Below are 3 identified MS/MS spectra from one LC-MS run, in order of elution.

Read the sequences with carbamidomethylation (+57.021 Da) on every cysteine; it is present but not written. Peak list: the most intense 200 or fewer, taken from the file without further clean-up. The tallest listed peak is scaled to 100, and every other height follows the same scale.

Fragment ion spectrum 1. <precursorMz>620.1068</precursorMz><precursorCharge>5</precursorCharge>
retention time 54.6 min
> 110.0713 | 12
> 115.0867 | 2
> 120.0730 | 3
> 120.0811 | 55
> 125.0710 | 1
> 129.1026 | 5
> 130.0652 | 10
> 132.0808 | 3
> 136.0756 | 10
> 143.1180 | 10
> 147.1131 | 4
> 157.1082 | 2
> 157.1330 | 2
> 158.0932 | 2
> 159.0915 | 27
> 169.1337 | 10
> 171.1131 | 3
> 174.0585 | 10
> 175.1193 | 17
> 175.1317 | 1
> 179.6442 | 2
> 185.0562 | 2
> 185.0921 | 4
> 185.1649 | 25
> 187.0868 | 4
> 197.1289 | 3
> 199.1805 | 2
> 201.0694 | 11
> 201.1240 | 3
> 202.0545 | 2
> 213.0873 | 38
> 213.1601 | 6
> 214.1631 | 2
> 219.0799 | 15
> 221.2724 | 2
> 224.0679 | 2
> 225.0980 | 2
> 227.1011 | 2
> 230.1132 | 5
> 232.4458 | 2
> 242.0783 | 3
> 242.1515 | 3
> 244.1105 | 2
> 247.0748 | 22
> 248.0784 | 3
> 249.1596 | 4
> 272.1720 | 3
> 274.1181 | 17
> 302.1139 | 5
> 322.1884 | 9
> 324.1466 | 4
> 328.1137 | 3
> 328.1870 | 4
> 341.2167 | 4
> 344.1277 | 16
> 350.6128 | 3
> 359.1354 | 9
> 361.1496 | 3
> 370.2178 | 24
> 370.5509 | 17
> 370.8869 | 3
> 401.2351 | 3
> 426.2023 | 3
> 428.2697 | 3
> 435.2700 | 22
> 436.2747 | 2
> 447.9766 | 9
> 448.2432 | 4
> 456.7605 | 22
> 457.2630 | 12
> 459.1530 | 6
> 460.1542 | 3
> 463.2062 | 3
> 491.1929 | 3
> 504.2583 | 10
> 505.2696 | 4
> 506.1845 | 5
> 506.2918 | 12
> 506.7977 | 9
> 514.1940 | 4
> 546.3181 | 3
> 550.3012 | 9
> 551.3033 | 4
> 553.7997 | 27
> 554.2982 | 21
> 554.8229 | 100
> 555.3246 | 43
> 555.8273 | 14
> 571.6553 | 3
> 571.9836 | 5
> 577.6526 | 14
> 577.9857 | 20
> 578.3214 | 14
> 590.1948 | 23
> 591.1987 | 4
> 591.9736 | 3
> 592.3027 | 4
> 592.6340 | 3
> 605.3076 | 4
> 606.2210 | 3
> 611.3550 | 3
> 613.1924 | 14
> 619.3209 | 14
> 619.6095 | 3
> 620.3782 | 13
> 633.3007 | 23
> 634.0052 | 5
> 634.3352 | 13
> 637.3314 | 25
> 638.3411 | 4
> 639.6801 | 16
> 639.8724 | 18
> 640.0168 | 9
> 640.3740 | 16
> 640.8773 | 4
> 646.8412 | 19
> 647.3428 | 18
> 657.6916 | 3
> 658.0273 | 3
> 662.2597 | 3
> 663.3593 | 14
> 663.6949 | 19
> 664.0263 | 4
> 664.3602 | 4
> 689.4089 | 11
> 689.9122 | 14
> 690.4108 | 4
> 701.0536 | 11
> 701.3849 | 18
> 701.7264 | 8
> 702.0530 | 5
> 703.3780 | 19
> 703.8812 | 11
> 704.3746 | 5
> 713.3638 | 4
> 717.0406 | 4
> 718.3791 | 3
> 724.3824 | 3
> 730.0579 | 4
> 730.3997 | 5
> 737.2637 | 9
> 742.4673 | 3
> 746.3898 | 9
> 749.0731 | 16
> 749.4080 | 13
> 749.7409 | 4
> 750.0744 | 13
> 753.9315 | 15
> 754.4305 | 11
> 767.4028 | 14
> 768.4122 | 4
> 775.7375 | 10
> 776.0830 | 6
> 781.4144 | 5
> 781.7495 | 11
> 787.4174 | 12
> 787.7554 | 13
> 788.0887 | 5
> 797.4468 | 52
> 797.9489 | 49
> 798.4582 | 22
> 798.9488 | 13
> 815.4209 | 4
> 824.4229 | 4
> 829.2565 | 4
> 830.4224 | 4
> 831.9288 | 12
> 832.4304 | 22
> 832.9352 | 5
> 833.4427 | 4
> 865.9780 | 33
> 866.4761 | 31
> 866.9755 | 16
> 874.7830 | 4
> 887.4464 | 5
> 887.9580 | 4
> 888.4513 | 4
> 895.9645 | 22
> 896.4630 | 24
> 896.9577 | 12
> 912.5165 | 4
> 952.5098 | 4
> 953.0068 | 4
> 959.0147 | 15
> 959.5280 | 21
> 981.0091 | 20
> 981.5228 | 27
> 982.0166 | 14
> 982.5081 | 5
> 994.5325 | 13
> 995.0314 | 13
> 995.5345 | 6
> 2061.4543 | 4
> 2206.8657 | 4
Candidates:
- MDPDMFNGSIAWHSEVGLPVYAHIRPR as its M+1 isotope (probable)
- MDPDMFN[+0.9840]GSIAWHSEVGLPVYAHIRPR (unlikely)
The extra dalton could be deamidation or an isotope peak.
Taxon: Homo sapiens
Order taken from the database: M1-D2, G17-L18, Y21-I24
Fragment assignments for the first candidate:
m/z 110.0713: immonium H
m/z 120.0811: immonium F
m/z 136.0756: immonium Y
m/z 143.1180: internal-GL-CO
m/z 157.1082: y1-H2O
m/z 158.0932: y1-NH3
m/z 159.0915: immonium W
m/z 169.1337: internal-PV-CO
m/z 171.1131: internal-GL
m/z 175.1193: y1
m/z 185.0921: internal-DP-CO
m/z 197.1289: internal-PV
m/z 201.1240: internal-SI
m/z 213.0873: internal-DP
m/z 219.0799: a2
m/z 225.0980: internal-HS
m/z 247.0748: b2
m/z 248.0784: b2 isotope
m/z 272.1720: y2
m/z 322.1884: internal-AHI
m/z 324.1466: internal-WH
m/z 328.1137: internal-DPD
m/z 344.1277: b3
m/z 370.2178: y9^3
m/z 370.5509: y9^3 isotope
m/z 370.8869: y9^3 2nd isotope
m/z 428.2697: y3
m/z 456.7605: y7^2
m/z 457.2630: y7^2 isotope
m/z 459.1530: b4
m/z 460.1542: b4 isotope
m/z 491.1929: internal-PDMF
m/z 506.2918: y8^2
m/z 506.7977: y8^2 isotope
m/z 554.8229: y9^2
m/z 555.3246: y9^2 isotope
m/z 555.8273: y9^2 2nd isotope
m/z 577.6526: y15^3
m/z 577.9857: y15^3 isotope
m/z 578.3214: y15^3 2nd isotope
m/z 590.1948: b5
m/z 591.1987: b5 isotope
m/z 639.6801: y16^3
m/z 639.8724: y11^2
m/z 640.0168: y16^3 isotope
m/z 640.3740: y11^2 isotope
m/z 640.8773: y11^2 2nd isotope
m/z 662.2597: internal-PDMFNG
m/z 663.3593: y17^3
m/z 663.6949: y17^3 isotope
m/z 664.0263: y17^3 2nd isotope
m/z 664.3602: y17^3 3rd isotope
m/z 689.4089: y12^2
m/z 689.9122: y12^2 isotope
m/z 690.4108: y12^2 2nd isotope
m/z 701.0536: y18^3
m/z 701.3849: y18^3 isotope
m/z 730.0579: y19^3
m/z 737.2637: b6
m/z 749.0731: y20^3
m/z 749.4080: y20^3 isotope
m/z 749.7409: y20^3 2nd isotope
m/z 753.9315: y13^2
m/z 754.4305: y13^2 isotope
m/z 797.4468: y14^2
m/z 797.9489: y14^2 isotope
m/z 865.9780: y15^2
m/z 866.4761: y15^2 isotope
m/z 866.9755: y15^2 2nd isotope
m/z 912.5165: y7
m/z 959.0147: y16^2
m/z 994.5325: y17^2
m/z 995.0314: y17^2 isotope
m/z 995.5345: y17^2 2nd isotope

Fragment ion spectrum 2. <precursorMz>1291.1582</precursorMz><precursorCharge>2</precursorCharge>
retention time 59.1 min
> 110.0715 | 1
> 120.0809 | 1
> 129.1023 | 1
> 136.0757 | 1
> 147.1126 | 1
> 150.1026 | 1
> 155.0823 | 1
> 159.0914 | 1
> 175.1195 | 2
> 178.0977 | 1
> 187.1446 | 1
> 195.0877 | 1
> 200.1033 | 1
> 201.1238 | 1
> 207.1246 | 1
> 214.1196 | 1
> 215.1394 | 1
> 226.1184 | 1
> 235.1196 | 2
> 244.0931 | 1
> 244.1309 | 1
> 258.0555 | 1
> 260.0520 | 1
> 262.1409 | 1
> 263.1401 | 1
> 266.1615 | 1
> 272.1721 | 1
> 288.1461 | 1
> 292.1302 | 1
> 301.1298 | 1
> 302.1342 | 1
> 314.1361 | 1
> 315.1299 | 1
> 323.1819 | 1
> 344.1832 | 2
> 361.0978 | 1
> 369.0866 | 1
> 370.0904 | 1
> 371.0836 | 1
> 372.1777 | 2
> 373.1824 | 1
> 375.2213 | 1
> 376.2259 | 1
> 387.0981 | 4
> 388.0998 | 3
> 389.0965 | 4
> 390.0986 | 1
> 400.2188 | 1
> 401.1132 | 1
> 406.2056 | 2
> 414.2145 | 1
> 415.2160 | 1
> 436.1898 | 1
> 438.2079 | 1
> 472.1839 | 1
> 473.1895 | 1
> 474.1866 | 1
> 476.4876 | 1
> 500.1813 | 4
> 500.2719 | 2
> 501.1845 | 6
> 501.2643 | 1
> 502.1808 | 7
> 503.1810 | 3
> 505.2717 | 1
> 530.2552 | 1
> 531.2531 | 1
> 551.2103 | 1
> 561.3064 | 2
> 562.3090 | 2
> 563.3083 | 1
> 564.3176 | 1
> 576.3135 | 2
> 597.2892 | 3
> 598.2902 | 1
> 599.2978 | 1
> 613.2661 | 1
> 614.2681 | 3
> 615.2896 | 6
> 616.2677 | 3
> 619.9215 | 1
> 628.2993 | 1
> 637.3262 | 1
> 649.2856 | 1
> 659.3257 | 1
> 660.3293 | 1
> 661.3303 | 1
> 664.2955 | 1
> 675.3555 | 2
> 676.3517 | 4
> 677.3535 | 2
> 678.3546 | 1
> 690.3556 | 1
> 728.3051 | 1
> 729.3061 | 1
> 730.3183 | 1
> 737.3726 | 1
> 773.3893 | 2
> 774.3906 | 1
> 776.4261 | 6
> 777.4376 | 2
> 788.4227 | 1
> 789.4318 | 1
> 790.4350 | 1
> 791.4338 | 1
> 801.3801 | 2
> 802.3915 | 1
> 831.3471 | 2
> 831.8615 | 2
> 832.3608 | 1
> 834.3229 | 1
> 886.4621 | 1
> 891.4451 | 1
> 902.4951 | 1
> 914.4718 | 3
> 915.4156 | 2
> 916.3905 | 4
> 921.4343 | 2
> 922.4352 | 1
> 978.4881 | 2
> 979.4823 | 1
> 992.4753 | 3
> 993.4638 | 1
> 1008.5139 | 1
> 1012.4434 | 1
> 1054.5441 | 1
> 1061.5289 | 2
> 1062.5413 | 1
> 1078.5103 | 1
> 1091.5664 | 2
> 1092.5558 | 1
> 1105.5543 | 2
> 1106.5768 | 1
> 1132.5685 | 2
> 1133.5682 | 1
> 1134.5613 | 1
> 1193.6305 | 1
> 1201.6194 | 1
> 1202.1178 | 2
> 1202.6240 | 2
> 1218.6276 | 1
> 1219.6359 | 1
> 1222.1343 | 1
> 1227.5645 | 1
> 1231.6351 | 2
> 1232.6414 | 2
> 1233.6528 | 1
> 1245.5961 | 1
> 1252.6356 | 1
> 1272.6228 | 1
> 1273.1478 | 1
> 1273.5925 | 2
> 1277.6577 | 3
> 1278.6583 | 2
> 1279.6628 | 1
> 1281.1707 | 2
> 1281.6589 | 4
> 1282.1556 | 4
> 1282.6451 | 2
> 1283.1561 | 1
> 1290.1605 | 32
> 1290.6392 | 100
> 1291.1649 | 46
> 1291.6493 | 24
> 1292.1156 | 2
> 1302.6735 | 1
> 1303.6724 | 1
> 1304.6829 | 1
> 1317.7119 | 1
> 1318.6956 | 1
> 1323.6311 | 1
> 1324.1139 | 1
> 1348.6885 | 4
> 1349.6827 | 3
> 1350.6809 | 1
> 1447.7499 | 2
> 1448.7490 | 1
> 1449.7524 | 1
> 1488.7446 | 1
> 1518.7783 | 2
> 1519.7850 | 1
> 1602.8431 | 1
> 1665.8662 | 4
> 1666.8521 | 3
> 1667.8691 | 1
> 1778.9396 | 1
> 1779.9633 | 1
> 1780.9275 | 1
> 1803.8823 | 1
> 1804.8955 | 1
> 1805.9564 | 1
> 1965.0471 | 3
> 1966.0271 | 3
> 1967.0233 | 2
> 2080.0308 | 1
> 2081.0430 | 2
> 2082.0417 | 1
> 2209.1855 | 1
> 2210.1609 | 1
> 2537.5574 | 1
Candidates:
- [+42.0106]-HGHKDWIFAVAWLSDTVAVSGSR (confident)
Order taken from the database: G2-K4, T16-V17, S20-S22
Fragment assignments:
m/z 110.0715: immonium H
m/z 120.0809: immonium F
m/z 159.0914: immonium W
m/z 175.1195: y1
m/z 226.1184: internal-VSG-H2O
m/z 244.1309: internal-VSG
m/z 323.1819: internal-GHK
m/z 406.2056: y4
m/z 438.2079: internal-GHKD
m/z 505.2717: y5
m/z 576.3135: y6
m/z 737.3726: b12-NH3^2
m/z 776.4261: y8
m/z 891.4451: y9
m/z 978.4881: y10
m/z 1091.5664: y11
m/z 1201.6194: y22^2
m/z 1202.1178: y22^2 isotope
m/z 1202.6240: y22^2 2nd isotope
m/z 1277.6577: y12
m/z 1278.6583: y12 isotope
m/z 1279.6628: y12 2nd isotope
m/z 1348.6885: y13
m/z 1349.6827: y13 isotope
m/z 1350.6809: y13 2nd isotope
m/z 1447.7499: y14
m/z 1448.7490: y14 isotope
m/z 1449.7524: y14 2nd isotope
m/z 1518.7783: y15
m/z 1519.7850: y15 isotope
m/z 1665.8662: y16
m/z 1778.9396: y17
m/z 1965.0471: y18
m/z 2080.0308: y19
m/z 2081.0430: y19 isotope
m/z 2082.0417: y19 2nd isotope

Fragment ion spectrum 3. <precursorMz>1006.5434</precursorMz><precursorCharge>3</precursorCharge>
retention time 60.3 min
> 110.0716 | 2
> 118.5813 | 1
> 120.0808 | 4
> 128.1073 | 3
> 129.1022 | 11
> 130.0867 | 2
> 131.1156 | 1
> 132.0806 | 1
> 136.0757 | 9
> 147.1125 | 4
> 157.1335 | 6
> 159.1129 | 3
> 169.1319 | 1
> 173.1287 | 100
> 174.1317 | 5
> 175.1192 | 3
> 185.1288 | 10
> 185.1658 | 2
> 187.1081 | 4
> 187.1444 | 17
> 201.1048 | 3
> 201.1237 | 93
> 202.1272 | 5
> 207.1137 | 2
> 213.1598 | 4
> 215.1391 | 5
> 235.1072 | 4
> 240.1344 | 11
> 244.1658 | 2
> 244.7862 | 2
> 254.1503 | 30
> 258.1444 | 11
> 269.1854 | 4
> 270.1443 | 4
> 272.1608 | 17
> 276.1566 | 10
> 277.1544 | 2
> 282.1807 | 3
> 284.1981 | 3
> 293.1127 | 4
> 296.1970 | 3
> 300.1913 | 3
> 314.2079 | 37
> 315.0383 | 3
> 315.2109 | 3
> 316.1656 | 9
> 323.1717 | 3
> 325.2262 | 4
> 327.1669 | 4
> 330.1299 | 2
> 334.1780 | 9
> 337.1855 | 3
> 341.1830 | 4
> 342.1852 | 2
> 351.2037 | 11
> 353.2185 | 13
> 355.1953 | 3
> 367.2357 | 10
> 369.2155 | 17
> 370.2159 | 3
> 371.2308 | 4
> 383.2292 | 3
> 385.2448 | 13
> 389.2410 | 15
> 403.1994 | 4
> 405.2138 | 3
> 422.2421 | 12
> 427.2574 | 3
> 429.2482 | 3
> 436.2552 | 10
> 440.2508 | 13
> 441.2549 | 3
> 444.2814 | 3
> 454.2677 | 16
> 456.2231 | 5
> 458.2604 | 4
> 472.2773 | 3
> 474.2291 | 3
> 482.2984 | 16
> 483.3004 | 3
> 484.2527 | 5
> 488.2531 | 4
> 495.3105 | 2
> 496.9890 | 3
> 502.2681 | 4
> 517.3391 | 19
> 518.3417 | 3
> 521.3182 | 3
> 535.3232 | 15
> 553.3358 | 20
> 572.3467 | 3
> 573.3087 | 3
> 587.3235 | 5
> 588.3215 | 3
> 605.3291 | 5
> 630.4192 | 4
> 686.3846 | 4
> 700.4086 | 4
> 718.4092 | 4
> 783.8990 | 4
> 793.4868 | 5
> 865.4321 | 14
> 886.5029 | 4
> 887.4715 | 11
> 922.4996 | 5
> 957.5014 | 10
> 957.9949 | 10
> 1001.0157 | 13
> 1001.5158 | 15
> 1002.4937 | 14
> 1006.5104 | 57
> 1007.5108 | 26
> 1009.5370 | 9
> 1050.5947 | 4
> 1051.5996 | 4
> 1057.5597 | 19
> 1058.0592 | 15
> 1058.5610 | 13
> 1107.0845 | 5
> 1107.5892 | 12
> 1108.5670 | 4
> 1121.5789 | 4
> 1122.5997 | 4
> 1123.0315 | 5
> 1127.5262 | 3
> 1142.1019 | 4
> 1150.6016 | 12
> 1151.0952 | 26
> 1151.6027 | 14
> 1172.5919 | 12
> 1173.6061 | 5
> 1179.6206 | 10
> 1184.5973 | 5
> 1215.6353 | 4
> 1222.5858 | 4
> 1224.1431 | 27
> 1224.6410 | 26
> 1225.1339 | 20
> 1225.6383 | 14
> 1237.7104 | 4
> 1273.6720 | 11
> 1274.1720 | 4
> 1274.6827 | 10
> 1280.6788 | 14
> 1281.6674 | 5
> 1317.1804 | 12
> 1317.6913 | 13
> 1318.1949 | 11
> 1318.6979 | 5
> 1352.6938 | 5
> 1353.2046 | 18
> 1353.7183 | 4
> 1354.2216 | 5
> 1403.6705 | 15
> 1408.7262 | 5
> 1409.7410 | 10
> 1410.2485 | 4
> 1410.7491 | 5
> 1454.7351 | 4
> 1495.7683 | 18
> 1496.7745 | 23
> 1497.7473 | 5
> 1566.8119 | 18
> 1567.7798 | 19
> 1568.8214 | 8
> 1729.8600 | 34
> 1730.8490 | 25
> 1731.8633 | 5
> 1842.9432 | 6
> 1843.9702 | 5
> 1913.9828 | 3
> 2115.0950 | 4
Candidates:
- TVLASVFSVLSAIYASQTEQEYLKIEK (confident)
Taxon: Homo sapiens
Order taken from the database: T1-V2, Q20-E21
Fragment assignments:
m/z 120.0808: immonium F
m/z 129.1022: y1-H2O
m/z 130.0867: y1-NH3
m/z 136.0757: immonium Y
m/z 147.1125: y1
m/z 157.1335: internal-LA-CO
m/z 159.1129: internal-SV-CO
m/z 173.1287: a2
m/z 174.1317: a2 isotope
m/z 185.1288: internal-LA
m/z 185.1658: internal-VL-CO
m/z 187.1081: internal-SV
m/z 201.1237: b2
m/z 202.1272: b2 isotope
m/z 207.1137: internal-FS-CO
m/z 213.1598: internal-VL
m/z 235.1072: internal-FS
m/z 254.1503: internal-LAS-H2O
m/z 258.1444: y2-H2O
m/z 272.1608: internal-LAS
m/z 276.1566: y2
m/z 277.1544: internal-IY
m/z 282.1807: internal-SVL-H2O
m/z 284.1981: internal-VLA
m/z 293.1127: internal-EY
m/z 296.1970: b3-H2O
m/z 300.1913: internal-SVL
m/z 314.2079: b3
m/z 315.2109: b3 isotope
m/z 316.1656: internal-SVF-H2O
m/z 334.1780: internal-SVF
m/z 367.2357: b4-H2O
m/z 371.2308: y3-H2O
m/z 385.2448: b4
m/z 389.2410: y3
m/z 405.2138: internal-ASVF
m/z 444.2814: a5
m/z 454.2677: b5-H2O
m/z 472.2773: b5
m/z 517.3391: y4
m/z 518.3417: y4 isotope
m/z 553.3358: b6-H2O
m/z 630.4192: y5
m/z 700.4086: b7-H2O
m/z 718.4092: b7
m/z 783.8990: y13^2
m/z 793.4868: y6
m/z 865.4321: y14^2
m/z 886.5029: b9-H2O
m/z 957.5014: y16^2
m/z 957.9949: y16^2 isotope
m/z 1001.0157: y17^2
m/z 1001.5158: y17^2 isotope
m/z 1050.5947: y8
m/z 1051.5996: y8 isotope
m/z 1057.5597: y18^2
m/z 1058.0592: y18^2 isotope
m/z 1058.5610: y18^2 2nd isotope
m/z 1107.0845: y19^2
m/z 1107.5892: y19^2 isotope
m/z 1142.1019: y20-NH3^2
m/z 1150.6016: y20^2
m/z 1151.0952: y20^2 isotope
m/z 1151.6027: y20^2 2nd isotope
m/z 1179.6206: y9
m/z 1215.6353: y21-NH3^2
m/z 1224.1431: y21^2
m/z 1224.6410: y21^2 isotope
m/z 1225.1339: y21^2 2nd isotope
m/z 1225.6383: y21^2 3rd isotope
m/z 1273.6720: y22^2
m/z 1274.1720: y22^2 isotope
m/z 1274.6827: y22^2 2nd isotope
m/z 1280.6788: y10
m/z 1317.1804: y23^2
m/z 1317.6913: y23^2 isotope
m/z 1318.1949: y23^2 2nd isotope
m/z 1318.6979: y23^2 3rd isotope
m/z 1352.6938: y24^2
m/z 1408.7262: y11
m/z 1495.7683: y12
m/z 1496.7745: y12 isotope
m/z 1566.8119: y13
m/z 1729.8600: y14
m/z 1730.8490: y14 isotope
m/z 1731.8633: y14 2nd isotope
m/z 1842.9432: y15
m/z 1913.9828: y16

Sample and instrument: Organism: Homo sapiens. Protease used: trypsin. Fragmentation was done with HCD.